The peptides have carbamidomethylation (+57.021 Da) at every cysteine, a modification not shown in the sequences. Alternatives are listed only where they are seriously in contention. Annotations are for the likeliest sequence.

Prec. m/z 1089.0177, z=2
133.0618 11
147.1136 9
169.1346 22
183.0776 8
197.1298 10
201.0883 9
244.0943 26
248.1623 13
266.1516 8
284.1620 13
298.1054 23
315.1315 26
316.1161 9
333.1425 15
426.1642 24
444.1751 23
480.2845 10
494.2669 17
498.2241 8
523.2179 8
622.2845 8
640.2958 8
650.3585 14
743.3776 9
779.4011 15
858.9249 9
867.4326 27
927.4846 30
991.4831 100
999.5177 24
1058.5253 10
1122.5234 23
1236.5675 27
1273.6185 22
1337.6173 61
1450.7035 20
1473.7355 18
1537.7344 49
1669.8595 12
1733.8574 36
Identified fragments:
147.1136  y1
248.1623  y2
494.2669  y4
650.3585  y6
779.4011  y7
991.4831  y9
1122.5234  y10
1236.5675  y11
1337.6173  y12
1450.7035  y13
1537.7344  y14
1733.8574  y16
867.4326  y16^2
201.0883  b2
316.1161  b3
444.1751  b4
640.2958  b6
927.4846  y9-CH4SO
1058.5253  y10-CH4SO
1273.6185  y12-CH4SO
1473.7355  y14-CH4SO
1669.8595  y16-CH4SO
858.9249  y16-NH3^2
183.0776  b2-H2O
298.1054  b3-H2O
426.1642  b4-H2O
523.2179  b5-H2O
622.2845  b6-H2O
169.1346  internal PV-CO
197.1298  internal PV
244.0943  internal DQ
266.1516  internal PVS-H2O
284.1620  internal PVS
315.1315  internal ADQ
498.2241  internal PDEGV
Assignment: EADQPVSLTNMPDEGVM(ox)VTK
Probability: 0.99
Modifications: oxidation on M17
Theoretical neutral mass: 2176.0028 Da
Precursor mass error: +8.3 ppm
Protein's organism: Homo sapiens
Residues the ladder does not order: E1-A2, P5-V6, P12-D13, G15-V16, M17-V18

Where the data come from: The sample originates from Homo sapiens. Recorded for this sample: material: saliva; clinical group: healthy; fraction: 2. MS2 fragmentation method: HCD.